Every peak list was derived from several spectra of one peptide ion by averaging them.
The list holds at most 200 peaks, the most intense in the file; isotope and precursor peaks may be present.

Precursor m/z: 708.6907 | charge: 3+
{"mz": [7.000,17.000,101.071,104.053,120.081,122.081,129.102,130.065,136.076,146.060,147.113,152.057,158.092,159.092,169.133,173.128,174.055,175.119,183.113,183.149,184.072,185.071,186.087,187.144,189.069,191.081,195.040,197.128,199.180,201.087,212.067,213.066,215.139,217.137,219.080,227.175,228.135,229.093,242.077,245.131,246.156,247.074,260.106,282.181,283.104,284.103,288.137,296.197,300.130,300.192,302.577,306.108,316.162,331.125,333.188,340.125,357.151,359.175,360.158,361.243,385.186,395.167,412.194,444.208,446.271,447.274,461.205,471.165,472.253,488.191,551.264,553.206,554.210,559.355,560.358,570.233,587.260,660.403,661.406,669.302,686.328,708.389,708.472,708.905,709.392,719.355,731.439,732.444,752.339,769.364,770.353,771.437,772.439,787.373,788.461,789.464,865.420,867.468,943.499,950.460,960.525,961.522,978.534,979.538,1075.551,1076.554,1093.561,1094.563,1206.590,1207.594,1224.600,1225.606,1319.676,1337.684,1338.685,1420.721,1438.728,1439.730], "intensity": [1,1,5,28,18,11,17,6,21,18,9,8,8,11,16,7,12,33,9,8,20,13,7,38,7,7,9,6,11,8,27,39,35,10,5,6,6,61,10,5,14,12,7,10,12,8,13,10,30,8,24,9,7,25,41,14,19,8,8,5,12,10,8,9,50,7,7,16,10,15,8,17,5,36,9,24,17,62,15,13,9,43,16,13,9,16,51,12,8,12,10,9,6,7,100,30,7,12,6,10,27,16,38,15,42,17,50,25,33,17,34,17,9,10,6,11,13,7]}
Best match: NNAGMVVTLMDW(kyn)GATLLSAR (prob. 99%)
PTMs: oxidation to kynurenine on W12
Chemical formula: C90H150N26O29S2
Explained intensity: 71%
Backbone bonds with an ion: 18 of 19
Species: Escherichia coli
Identified fragments: 104.053 M immonium, 158.092 y1-NH3, 159.092 W immonium, 175.119 y1, 186.087 internal NA, 187.144 internal TL-CO, 189.069 internal GM, 197.128 internal TL-H2O, 199.180 internal LL-CO, 212.067 b2-NH3, 215.139 internal TL, 217.137 internal LM-CO, 219.080 internal MD-CO, 227.175 internal LL, 229.093 b2, 245.131 internal LM, 246.156 y2, 247.074 internal MD, 260.106 internal AGM, 282.181 internal VVT-H2O, 283.104 b3-NH3, 288.137 internal GMV, 300.130 b3, 300.192 internal VVT, 306.108 internal DW(kyn), 316.162 y3-NH3, 333.188 y3, 340.125 b4-NH3, 357.151 b4, 359.175 internal AGMV, 360.158 internal LMD, 446.271 y4, 447.274 y4 iso1, 461.205 internal TLMD, 471.165 b5-NH3, 488.191 b5, 559.355 y5, 560.358 y5 iso1, 570.233 b6-NH3, 587.260 b6, 660.403 y6, 661.406 y6 iso1, 669.302 b7-NH3, 686.328 b7, 731.439 y7, 732.444 y7 iso1, 769.364 b8-H2O, 770.353 b8-NH3, 771.437 y8-NH3, 772.439 y8-NH3 iso1, 787.373 b8, 788.461 y8, 789.464 y8 iso1, 960.525 y9-H2O, 961.522 y9-H2O iso1, 978.534 y9, 979.538 y9 iso1, 1075.551 y10-H2O, 1076.554 y10-H2O iso1, 1093.561 y10, 1094.563 y10 iso1, 1206.590 y11-H2O, 1207.594 y11-H2O iso1, 1224.600 y11, 1225.606 y11 iso1, 1319.676 y12-H2O, 1337.684 y12, 1338.685 y12 iso1, 1420.721 y13-H2O, 1438.728 y13, 1439.730 y13 iso1

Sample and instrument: The sample was sourced from Escherichia coli. These are HCD spectra.